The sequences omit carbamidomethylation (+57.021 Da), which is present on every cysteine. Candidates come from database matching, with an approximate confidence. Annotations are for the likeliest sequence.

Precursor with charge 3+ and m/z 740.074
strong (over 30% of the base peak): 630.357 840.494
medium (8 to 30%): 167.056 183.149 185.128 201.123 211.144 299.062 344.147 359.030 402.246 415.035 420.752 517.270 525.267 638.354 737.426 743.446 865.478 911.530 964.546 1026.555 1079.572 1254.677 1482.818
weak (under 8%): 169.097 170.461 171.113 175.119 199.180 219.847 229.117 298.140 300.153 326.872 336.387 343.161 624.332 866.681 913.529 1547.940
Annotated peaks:
y1	175.119
y3	402.246
y4	517.270
y5	630.357
y6	743.446
y7	840.494
y7^2	420.752
y8	911.530
y9	1026.555
y11	1254.677
b2	185.128
b7	638.354
b8	737.426
b10	865.478
b11	964.546
b12	1079.572
int. AP	169.097
int. AV	171.113
int. PI-28	183.149
int. DI-28	201.123
int. PI	211.144
int. DI	229.117
int. PEA	298.140
int. EAV	300.153
int. IDN	343.161
int. DID	344.147
int. PEAVGA	525.267
Suggested sequence: IAVGPEAVGAVDIDAPIIDNLR - confident
Modified residues: none; Molecular formula: C98H164N26O32; Calculated monoisotopic mass: 2217.2005 Da; Matched intensity: 78%; Neutral mass: 2217.200 Da

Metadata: Cleavage enzyme: trypsin. These are HCD spectra acquired on Q Exactive HF.